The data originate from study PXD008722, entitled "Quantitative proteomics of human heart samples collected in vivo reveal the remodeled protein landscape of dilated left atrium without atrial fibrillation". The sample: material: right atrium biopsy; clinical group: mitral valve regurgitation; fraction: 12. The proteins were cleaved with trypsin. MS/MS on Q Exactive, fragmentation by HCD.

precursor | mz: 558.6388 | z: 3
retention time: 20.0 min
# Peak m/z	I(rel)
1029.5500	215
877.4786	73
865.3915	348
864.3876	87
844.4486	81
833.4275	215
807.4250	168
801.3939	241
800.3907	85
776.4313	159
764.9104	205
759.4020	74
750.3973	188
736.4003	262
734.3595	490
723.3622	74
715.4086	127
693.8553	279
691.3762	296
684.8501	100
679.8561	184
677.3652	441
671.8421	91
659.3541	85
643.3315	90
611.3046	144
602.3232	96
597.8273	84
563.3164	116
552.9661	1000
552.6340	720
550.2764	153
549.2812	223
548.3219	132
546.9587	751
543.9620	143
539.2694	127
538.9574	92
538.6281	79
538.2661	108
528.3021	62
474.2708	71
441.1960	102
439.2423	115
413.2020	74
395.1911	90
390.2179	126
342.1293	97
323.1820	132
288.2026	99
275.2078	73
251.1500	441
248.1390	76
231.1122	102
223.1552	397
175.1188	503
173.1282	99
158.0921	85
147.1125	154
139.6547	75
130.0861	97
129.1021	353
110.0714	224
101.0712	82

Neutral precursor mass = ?
The neutral mass is 1672.895 Da, from (m/z − 1.00728) × 3.

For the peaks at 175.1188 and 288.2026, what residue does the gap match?
Observed 113.0838, residue mass 113.0841, matched to leucine or isoleucine (L/I).

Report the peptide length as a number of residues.
Residue count: 14.

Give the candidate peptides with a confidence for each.
QFGRRPVVGQC[Carbamidomethyl]TIR, very strong

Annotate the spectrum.
101.0712 = a_1; 158.0921 = y_1-NH3; 175.1188 = y_1; 248.1390 = a_2; 288.2026 = y_2; 323.1820 = b_5++; 549.2812 = y_4; 552.6340 = precursor-H2O+++; 552.9661 = precursor-NH3+++; 563.3164 = b_10++; 643.3315 = b_11++; 684.8501 = b_12-H2O++; 691.3762 = y_12-NH3++; 693.8553 = b_12++; 734.3595 = y_6; 750.3973 = b_13++; 764.9104 = y_13-NH3++; 833.4275 = y_7; 1029.5500 = y_9

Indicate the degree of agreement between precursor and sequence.
The m/z should be 558.6387 in theory, so the error is +0.1 ppm.

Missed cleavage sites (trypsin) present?
1, located after R4.

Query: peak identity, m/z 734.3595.
The signal at m/z 734.3595 is annotated y_6: the last 6 residues (GQCTIR), charge 1+.